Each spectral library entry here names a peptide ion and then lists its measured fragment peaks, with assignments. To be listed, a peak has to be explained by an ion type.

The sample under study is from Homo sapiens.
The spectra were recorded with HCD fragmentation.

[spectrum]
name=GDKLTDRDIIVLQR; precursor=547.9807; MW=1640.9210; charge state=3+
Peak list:
> 145.061; 0.024 <a2>
> 158.093; 0.029 <y1-NH3>
> 173.056; 0.038 <b2>
> 175.119; 0.204 <y1>
> 213.160; 0.027 <int. IV>
> 242.151; 0.032 <int. LQ>
> 244.129; 0.039 <int. DK>
> 283.140; 0.144 <b3-H2O>
> 286.150; 0.072 <y2-NH3>
> 301.151; 0.034 <b3>
> 303.177; 0.078 <y2>
> 396.224; 0.088 <b4-H2O>
> 399.235; 0.041 <y3-NH3>
> 414.234; 0.119 <b4>
> 416.262; 0.207 <y3>
> 451.222; 0.115 <b8++>
> 488.211; 0.052 <int. TDRD>
> 490.631; 0.071 <y12+++>
> 490.965; 0.081 <y12+++ M+1>
> 498.301; 0.050 <y4-NH3>
> 506.816; 0.270 <y8++>
> 515.330; 0.399 <y4>
> 528.974; 0.025 <y13+++>
> 529.310; 0.040 <y13+++ M+1>
> 541.978; 0.057 <precursor-H2O+++>
> 564.326; 0.110 <y9++>
> 614.853; 0.875 <y10++>
> 628.414; 0.241 <y5>
> 662.389; 0.065 <y11-H2O++>
> 671.395; 1.000 <y11++>
> 735.442; 0.153 <y12++>
> 741.499; 0.107 <y6>
> 856.526; 0.075 <y7>
> 884.418; 0.028 <b8-NH3>
> 901.437; 0.039 <b8>
> 1014.521; 0.062 <b9>
> 1127.604; 0.025 <b10>
How sure: very strong, 99%

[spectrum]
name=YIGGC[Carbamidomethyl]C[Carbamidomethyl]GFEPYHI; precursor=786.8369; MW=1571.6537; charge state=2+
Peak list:
> 102.056; 0.038 <imm E>
> 110.072; 0.328 <imm H>
> 120.081; 0.228 <imm F>
> 133.043; 0.093 <imm C(cam)>
> 136.076; 1.000 <imm Y>
> 143.118; 0.030 <int. IG-CO>
> 171.113; 0.031 <int. IG>
> 249.160; 0.895 <a2>
> 251.151; 0.029 <y2-H2O>
> 269.160; 0.275 <y2>
> 275.081; 0.108 <int. GGC[Carbamidomethyl]>
> 277.154; 0.091 <b2>
> 398.181; 0.099 <int. PYH>
> 494.170; 0.028 <int. C[Carbamidomethyl]GFE>
> 529.279; 0.373 <y4>
> 640.310; 0.083 <y5-H2O>
> 658.323; 0.031 <y5>
> 805.392; 0.028 <y6>
> 862.412; 0.128 <y7>
> 1022.441; 0.127 <y8>
> 1182.488; 0.028 <y9>
> 1239.481; 0.026 <y10>
> 1278.503; 0.024 <y11-H2O>
> 1296.514; 0.391 <y11>
How sure: very strong, 99%